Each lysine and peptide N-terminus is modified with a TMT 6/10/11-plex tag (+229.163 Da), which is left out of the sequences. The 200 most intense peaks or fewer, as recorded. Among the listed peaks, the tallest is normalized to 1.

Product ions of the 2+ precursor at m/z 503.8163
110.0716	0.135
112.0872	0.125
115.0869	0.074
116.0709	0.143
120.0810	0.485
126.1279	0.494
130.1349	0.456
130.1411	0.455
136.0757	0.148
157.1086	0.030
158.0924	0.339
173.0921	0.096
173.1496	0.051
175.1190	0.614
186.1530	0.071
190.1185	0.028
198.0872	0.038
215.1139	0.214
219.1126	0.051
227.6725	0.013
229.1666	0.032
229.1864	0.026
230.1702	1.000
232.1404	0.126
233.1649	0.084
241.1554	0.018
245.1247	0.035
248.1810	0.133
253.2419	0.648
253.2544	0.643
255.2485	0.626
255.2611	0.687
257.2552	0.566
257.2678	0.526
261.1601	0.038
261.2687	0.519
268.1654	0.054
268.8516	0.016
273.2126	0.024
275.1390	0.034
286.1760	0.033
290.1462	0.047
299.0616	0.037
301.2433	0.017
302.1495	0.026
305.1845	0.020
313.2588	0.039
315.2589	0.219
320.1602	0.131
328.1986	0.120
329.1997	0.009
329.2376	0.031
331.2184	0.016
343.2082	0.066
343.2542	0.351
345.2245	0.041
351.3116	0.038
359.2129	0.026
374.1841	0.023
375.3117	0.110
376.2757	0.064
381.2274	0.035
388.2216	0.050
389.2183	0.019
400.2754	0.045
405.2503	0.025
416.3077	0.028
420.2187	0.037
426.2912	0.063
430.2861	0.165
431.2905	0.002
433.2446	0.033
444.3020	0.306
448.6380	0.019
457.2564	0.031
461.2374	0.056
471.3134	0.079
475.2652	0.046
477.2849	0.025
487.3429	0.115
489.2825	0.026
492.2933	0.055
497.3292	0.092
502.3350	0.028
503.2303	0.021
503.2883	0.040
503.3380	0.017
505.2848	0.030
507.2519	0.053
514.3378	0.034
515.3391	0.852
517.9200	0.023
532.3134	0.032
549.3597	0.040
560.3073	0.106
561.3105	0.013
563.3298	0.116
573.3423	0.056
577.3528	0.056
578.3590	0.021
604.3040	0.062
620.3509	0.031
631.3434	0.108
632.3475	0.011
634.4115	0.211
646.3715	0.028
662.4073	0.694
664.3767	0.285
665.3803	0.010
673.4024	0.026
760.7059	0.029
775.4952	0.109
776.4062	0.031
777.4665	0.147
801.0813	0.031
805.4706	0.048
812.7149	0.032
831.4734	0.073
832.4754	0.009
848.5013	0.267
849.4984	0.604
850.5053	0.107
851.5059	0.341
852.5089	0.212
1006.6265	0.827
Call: LTAFLGR
Confidence: 0.99
Competing matches: none found
Modifications: only the fixed ones | Elemental formula: C44[13C]4H80N11[15N]O11 | Calculated mass: 1005.6174 Da | Share of listed intensity explained: 49% | Cleavages seen: 6 of 6 | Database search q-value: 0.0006
Labelled peaks: 112.0872 imm. R-NH3; 120.0810 imm. F; 126.1279 reporter ion; 130.1349 reporter ion; 130.1411 reporter ion; 157.1086 y1-H2O; 158.0924 y1-NH3; 175.1190 y1; 215.1139 y2-NH3; 230.1702 cleaved tag; 232.1404 y2; 302.1495 internal-TAF-H2O; 315.2589 a1; 320.1602 internal-TAF; 328.1986 y3-NH3; 329.1997 y3-NH3 iso1; 343.2542 b1; 345.2245 y3; 389.2183 internal-AFLG; 416.3077 a2; 426.2912 b2-H2O; 433.2446 internal-TAFL; 444.3020 b2; 475.2652 y4-NH3; 487.3429 a3; 492.2933 y4; 497.3292 b3-H2O; 515.3391 b3; 563.3298 y5; 634.4115 a4; 646.3715 y6-H2O; 662.4073 b4; 664.3767 y6; 665.3803 y6 iso1; 775.4952 b5; 1006.6265 p

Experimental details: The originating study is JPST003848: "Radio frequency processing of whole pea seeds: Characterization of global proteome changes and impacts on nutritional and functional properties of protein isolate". The material is from Lathyrus oleraceus subsp. oleraceus. Experimental condition: material: seed protein isolate. Digested with trypsin. Acquisition instrument: Q Exactive.